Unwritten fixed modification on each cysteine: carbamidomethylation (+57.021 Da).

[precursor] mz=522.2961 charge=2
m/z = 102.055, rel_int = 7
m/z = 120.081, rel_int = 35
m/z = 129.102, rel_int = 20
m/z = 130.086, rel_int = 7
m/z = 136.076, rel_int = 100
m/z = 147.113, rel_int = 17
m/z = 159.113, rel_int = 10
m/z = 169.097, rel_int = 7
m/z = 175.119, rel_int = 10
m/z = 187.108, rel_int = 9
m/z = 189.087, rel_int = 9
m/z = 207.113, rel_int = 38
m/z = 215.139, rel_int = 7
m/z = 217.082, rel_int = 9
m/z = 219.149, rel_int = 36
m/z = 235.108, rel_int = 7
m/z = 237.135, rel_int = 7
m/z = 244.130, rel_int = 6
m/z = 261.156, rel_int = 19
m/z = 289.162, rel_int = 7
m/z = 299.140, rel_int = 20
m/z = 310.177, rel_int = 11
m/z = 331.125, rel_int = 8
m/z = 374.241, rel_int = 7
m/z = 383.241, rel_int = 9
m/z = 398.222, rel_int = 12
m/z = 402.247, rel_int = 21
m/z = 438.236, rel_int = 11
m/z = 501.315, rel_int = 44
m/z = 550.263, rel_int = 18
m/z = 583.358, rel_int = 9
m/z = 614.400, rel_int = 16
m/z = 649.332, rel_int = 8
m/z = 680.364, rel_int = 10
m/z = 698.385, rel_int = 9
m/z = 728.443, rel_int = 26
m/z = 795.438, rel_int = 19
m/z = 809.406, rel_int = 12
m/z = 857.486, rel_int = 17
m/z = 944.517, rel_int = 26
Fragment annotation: 175.119 is y1 +R; 289.162 is y2 +N; 402.247 is y3 +L; 501.315 is y4 +V; 614.400 is y5 +I; 728.443 is y6 +N; 857.486 is y7 +E; 944.517 is y8 +S; 187.108 is b2 +VS; 169.097 is b2-H2O; 159.113 is a2; 331.125 is int(SEN); 102.055 is Imm-E
Putative peptide: VSENIVLNR (0.99)
Molecular formula: C44H78N14O15
Theoretical neutral mass: 1042.5771 Da
Mass error: +0.5 ppm
Cleavages seen: 8 of 8
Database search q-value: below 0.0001
Measured neutral mass: 1042.578 Da
Residues the ladder does not order: none

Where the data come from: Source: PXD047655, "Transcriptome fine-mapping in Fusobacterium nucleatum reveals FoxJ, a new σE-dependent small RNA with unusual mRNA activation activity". Sample organism: Fusobacterium nucleatum subsp. nucleatum ATCC 23726. The study maps transcript 5' and 3' ends in Fusobacterium nucleatum and characterises FoxJ, a sigma E-dependent small RNA. Proteomics compared cells overexpressing FoxJ from a plasmid with empty-plasmid controls, by analysis of an excised SDS gel band and by label-free total proteome analysis. For digestion, trypsin was used. The instrument in this experiment was Orbitrap Fusion; ions were fragmented by HCD.